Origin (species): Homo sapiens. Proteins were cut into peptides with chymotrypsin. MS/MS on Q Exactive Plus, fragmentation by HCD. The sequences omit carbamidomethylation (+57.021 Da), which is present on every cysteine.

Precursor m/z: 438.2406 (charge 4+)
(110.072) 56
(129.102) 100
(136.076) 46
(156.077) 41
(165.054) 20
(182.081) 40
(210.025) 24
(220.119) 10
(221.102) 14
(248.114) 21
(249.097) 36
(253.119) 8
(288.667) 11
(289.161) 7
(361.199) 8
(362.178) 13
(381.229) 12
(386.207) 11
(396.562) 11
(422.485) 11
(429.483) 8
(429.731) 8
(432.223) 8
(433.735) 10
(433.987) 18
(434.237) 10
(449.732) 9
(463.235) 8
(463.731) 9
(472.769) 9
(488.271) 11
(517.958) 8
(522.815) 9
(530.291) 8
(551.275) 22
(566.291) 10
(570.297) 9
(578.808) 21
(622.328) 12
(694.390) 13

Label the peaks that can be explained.
182.081 -> y1 | 253.119 -> y2 | 566.291 -> y5 | 694.390 -> y6 | 472.769 -> y8^2 | 530.291 -> y9^2 | 578.808 -> y10^2 | 386.207 -> y10^3 | 622.328 -> y11^2 | 570.297 -> y10-NH3^2 | 248.114 -> b2-H2O | 249.097 -> b2-NH3 | 361.199 -> b3-H2O | 362.178 -> b3-NH3 | 288.667 -> b5-H2O^2 | 289.161 -> b5-NH3^2 | 463.235 -> b8-H2O^2 | 463.731 -> b8-NH3^2 | 433.735 -> prec-H2O^4 | 433.987 -> prec-NH3^4 | 110.072 -> imm. H | 136.076 -> imm. Y | 434.237 -> prec-NH3^4 iso1

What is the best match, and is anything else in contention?
QHLKSPDHIKGKQAY - very strong